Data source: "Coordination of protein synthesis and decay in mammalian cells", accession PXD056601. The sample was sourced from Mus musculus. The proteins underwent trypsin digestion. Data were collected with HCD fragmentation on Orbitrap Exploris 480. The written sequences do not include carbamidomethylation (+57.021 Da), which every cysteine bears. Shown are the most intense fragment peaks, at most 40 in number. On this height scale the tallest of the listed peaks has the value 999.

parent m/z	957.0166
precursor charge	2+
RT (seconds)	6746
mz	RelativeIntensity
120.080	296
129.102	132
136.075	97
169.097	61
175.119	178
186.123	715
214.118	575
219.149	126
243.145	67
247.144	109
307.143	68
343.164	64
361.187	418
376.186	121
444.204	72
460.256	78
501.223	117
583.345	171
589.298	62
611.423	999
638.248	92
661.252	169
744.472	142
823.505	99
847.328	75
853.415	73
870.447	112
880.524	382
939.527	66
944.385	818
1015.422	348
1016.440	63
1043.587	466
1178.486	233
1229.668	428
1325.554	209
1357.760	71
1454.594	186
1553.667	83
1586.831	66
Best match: NVLDNKWYGPDPILIR
Confidence: confident, 99%
Modified residues: none
Formula: C89H137N23O24
Calculated monoisotopic mass: 1912.0207 Da
Cleavages seen: 9 of 15
Precursor neutral mass: 1912.019 Da
Fragment ions: Y immonium (136.075); y1 (175.119); a2 (186.123); b2 (214.118); int. NK (243.145); int. LDN (343.164); y5 (611.423); y7 (823.505); b7-NH3 (853.415); b7 (870.447); y8 (880.524); y9 (1043.587); y10 (1229.668); y11 (1357.760); y13 (1586.831)
Looks chimeric with: NVFVEFYAPWCGHCK [z=2] - y2 (307.143); b3 (361.187); y3 (444.204); b4 (460.256); y4 (501.223); b5 (589.298); y5 (661.252); y6 (847.328); y7 (944.385); y8 (1015.422); y9 (1178.486); y10 (1325.554); y11 (1454.594); y12 (1553.667)